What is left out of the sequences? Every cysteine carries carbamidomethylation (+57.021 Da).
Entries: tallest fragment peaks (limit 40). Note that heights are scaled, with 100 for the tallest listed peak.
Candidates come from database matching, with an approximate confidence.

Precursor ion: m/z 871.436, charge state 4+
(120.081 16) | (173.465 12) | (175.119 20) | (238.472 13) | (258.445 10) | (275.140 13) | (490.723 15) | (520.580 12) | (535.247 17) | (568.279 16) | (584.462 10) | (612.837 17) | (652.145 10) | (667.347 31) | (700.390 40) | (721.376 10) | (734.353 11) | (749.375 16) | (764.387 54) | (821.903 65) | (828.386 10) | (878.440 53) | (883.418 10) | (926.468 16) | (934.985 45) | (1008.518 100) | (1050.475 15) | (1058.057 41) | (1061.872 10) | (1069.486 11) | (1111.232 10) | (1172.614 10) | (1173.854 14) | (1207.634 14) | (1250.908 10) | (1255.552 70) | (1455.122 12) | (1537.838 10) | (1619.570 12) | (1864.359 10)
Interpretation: [+42.0106]-YPPPAVESDAADIVFLIDSSEGVRPDGFAHIR
Probability: 90%
Competing matches: -
Theoretical neutral mass: 3481.7154 Da
Explained intensity: 71%
From protein: Collagen alpha-3(VI) chain (COL6A3, P12111)
Order not shown by the fragments: Y1-A5, E7-S8, D9-A10, A11-D12, S19-E21, G22-D26, G27-I31
Peak labels: 175.119 -> y1 | 700.390 -> y6 | 612.837 -> y11(2+) | 764.387 -> y14(2+) | 821.903 -> y15(2+) | 878.440 -> y16(2+) | 934.985 -> y17(2+) | 1008.518 -> y18(2+) | 1058.057 -> y19(2+) | 1207.634 -> y22(2+) | 568.279 -> b5 | 667.347 -> b6 | 883.418 -> b8 | 1069.486 -> b10 | 1255.552 -> b12 | 926.468 -> y17-NH3(2+) | 275.140 -> a2 | 120.081 -> imm(F)

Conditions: Origin (species): Homo sapiens. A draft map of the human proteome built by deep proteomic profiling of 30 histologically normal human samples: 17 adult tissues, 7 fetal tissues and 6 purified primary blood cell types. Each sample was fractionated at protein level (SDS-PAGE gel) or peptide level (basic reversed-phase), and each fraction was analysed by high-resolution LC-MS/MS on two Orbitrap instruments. Sample details: clinical group: histologically normal; time: adult; material: prostate; extract: SDS-PAGE gel protein fractionation; method: gel fractionation, LTQ Orbitrap Elite; fraction: 03. Proteolysis was carried out with trypsin. Fragmentation = HCD.